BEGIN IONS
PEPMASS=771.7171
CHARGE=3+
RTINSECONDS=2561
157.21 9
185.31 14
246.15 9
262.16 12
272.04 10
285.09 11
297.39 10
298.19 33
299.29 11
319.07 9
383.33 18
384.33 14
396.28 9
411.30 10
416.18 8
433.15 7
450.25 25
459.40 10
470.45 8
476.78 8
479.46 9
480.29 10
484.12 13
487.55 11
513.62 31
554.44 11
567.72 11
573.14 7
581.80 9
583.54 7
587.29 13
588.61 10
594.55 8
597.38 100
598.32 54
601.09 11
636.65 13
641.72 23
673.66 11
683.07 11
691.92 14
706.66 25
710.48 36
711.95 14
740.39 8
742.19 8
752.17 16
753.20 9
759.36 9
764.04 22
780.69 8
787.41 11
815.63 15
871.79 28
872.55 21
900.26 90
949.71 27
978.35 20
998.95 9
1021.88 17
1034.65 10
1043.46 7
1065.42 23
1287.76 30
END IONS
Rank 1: ALSSGVGPAAGTSLREDAGAEPSGR (0.99)
Monoisotopic mass: 2312.1357 Da
Mass error: -2.7 ppm
Intensity explained: 31%
Bond coverage: 9 of 24
Protein: DUF1214 domain-containing protein (TK0001_5277, A0A2N9AX17)
Protein positions: 2-26
Precursor neutral mass: 2312.129 Da
Order not shown by the fragments: A1-L2, G5-V6, P8-A9, G11-L14, R15-P22, S23-R25
Annotated peaks:
a2 or y1-H2O 157.21
b2 185.31
b3 272.04
y3 319.07
y11++ 573.14
y23+++ 710.48
b9 740.39
y24-H2O+++ 742.19
y15++ 752.17
y16++ 787.41
y18++ 871.79
y19++ 900.26
y20++ or b21++ 949.71
y21++ 978.35
y22++ 1021.88
y23++ 1065.42

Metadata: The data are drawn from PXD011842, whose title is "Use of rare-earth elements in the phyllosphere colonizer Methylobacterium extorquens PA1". The biological source of the sample is Methylorubrum extorquens PA1. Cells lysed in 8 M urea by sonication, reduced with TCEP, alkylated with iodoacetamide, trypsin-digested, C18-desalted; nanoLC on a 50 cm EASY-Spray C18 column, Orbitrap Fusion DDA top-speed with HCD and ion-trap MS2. Recorded for this sample: strain: PA1; material: bacterial cells. Proteins were subjected to digestion with trypsin. Spectra were recorded on Orbitrap Fusion using HCD fragmentation. Fragment masses are of low resolution, good to about 0.5 m/z.